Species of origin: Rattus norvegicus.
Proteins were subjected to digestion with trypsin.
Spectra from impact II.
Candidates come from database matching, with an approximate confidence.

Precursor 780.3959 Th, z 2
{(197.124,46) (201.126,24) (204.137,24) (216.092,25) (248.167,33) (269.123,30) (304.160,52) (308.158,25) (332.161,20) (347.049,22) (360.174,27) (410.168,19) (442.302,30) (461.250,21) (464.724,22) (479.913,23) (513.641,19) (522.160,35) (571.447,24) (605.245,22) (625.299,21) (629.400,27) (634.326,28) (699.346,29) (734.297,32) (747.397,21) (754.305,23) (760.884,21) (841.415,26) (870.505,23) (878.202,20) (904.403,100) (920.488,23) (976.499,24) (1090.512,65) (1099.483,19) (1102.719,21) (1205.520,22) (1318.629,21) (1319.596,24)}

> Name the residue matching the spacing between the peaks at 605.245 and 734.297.
The gap equals 129.052 and corresponds to glutamate (E), which has a residue mass of 129.043.

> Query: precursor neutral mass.
1558.777 Da, the result of (m/z minus 1.00728) times 2.

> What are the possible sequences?
KILDSVGIEADDER
Est. probability: 99%
Close rivals: nothing close

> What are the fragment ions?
{"904.403": "y8", "1090.512": "y10", "304.160": "y2", "734.297": "y6", "1205.520": "y11", "605.245": "y5", "1318.629": "y12"}

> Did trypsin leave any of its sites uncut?
The number of missed sites is 1: after K1.